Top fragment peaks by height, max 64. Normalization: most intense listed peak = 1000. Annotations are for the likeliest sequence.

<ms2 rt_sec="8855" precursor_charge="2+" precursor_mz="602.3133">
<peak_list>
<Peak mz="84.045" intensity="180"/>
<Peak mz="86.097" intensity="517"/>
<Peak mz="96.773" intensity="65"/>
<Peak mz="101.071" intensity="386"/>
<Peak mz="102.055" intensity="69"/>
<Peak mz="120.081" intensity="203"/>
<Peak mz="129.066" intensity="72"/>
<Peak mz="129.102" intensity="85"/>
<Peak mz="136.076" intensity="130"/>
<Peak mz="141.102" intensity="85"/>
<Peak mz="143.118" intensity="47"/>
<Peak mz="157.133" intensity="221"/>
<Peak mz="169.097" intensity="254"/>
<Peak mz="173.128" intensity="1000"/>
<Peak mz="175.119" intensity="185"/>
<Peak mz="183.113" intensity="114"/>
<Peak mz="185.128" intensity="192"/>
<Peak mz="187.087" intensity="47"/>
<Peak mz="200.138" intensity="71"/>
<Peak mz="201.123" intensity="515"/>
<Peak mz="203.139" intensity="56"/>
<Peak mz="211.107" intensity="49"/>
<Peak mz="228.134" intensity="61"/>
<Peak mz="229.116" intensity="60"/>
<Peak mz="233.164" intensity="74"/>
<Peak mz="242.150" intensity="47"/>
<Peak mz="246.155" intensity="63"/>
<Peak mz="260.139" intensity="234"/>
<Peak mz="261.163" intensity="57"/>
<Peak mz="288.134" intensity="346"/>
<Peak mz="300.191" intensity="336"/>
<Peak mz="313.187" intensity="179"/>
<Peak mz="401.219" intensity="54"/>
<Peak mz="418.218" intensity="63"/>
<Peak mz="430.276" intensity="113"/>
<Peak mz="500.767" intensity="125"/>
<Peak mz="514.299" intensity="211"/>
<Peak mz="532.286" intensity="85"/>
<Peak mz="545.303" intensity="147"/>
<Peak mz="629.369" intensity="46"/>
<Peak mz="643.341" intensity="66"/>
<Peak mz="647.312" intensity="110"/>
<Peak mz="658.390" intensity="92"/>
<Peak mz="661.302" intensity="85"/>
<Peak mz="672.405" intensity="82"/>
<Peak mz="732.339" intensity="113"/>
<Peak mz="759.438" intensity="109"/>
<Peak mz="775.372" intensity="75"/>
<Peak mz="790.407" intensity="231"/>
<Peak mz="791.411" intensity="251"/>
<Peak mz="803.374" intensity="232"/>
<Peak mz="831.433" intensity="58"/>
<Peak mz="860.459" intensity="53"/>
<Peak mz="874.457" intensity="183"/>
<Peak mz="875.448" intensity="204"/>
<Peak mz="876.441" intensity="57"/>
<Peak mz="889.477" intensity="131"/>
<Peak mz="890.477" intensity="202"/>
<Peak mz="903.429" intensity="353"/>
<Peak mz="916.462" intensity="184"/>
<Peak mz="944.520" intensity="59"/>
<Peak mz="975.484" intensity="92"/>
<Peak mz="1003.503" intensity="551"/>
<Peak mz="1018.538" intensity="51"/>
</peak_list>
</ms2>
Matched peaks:
* 175.12 = y1
* 246.16 = y2
* 430.28 = y4
* 545.30 = y5
* 658.39 = y6
* 759.44 = y7
* 874.46 = y8
* 1003.50 = y9
* 201.12 = b2
* 183.11 = b2-H2O
* 173.13 = a2
* 84.05 = imm. E-H2O
* 86.10 = imm. L/I
* 102.06 = imm. E
Interpretation: TVEDTLDAIAR [almost certain, 99%]
Monoisotopic mass: 1202.6143 Da; Error: -1.9 ppm; Cleavages seen: 8 of 10; Measured neutral mass: 1202.612 Da

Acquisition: Recorded for this sample: organism: Synechococcus; treatment: cyanophage infection. Enzyme used for proteolysis: trypsin. Spectra from Q Exactive, fragmentation method HCD.